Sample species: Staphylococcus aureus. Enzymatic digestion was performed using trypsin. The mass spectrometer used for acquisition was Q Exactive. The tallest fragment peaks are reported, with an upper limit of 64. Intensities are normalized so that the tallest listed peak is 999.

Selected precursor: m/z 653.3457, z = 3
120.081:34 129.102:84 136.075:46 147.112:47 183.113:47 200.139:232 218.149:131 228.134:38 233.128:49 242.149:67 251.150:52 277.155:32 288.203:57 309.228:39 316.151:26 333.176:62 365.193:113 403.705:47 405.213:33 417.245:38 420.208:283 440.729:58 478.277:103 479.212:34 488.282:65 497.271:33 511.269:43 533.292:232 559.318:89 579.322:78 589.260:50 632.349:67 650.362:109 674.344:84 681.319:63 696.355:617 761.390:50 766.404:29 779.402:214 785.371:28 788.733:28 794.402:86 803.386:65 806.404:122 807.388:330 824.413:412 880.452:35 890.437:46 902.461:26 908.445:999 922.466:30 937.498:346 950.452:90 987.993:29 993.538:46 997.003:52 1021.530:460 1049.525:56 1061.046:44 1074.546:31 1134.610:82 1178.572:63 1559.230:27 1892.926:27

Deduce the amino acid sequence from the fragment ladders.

With a charge of 3+, the precursor at m/z 653.3457 amounts to 1957.015 Da as a neutral molecule.

With water plus a proton (19.018) as the starting point, the y ladder from the C-terminus reads:
y1 147.112: +128.094 = K
y2 218.149: +71.037 = A
y3 333.176: +115.027 = D
y4 420.208: +87.032 = S
y5 533.292: +113.084 = L/I
y6 696.355: +163.063 = Y
y7 824.413: +128.058 = Q
y8 937.498: +113.085 = L/I
Step from the last y ion to MH+: 1020.52 = a gap (residues unknown)

b ladder, starting at 1.007 for a proton, read from the N-terminus:
b2 228.134: +227.127 = maybe A + R, or L/I + N, or Q + V; order not shown
b3 365.193: +137.059 = H
b4 478.277: +113.084 = L/I
b5 579.322: +101.045 = T
b6 650.362: +71.040 = A
b7 779.402: +129.040 = E
b8 908.445: +129.043 = E
b9 1021.530: +113.085 = L/I
b10 1134.610: +113.080 = L/I

These steps get as far as <227.127>HLTAEELLQYLSDAK, leaving the gaps open. Mass does not tell L from I, so L stands for either.

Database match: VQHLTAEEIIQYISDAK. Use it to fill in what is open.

VQ accounts for the 227.127 gap (calc. 227.127).
The peptide's calculated mass is 1957.016 Da.

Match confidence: near certain, 99%
Assigned peaks: 147.11 (y1 +K), 218.15 (y2 +A), 333.18 (y3 +D), 420.21 (y4 +S), 533.29 (y5 +I), 696.36 (y6 +Y), 824.41 (y7 +Q), 937.50 (y8 +I), 228.13 (b2 +VQ), 365.19 (b3 +H), 478.28 (b4 +L), 579.32 (b5 +T), 650.36 (b6 +A), 779.40 (b7 +E), 908.45 (b8 +E), 1021.53 (b9 +I), 511.27 (b9 2+), 1134.61 (b10 +I), 129.10 (y1-H2O), 316.15 (y3-NH3), 806.40 (y7-H2O), 807.39 (y7-NH3), 403.71 (y7-H2O 2+), 632.35 (b6-H2O), 761.39 (b7-H2O), 890.44 (b8-H2O), 200.14 (a2), 880.45 (a8), 993.54 (a9), 242.15 (IQ internal), 251.15 (HL internal), 277.16 (YI internal), 405.21 (IQY internal), 479.21 (YISD internal), 136.08 (immonium Y)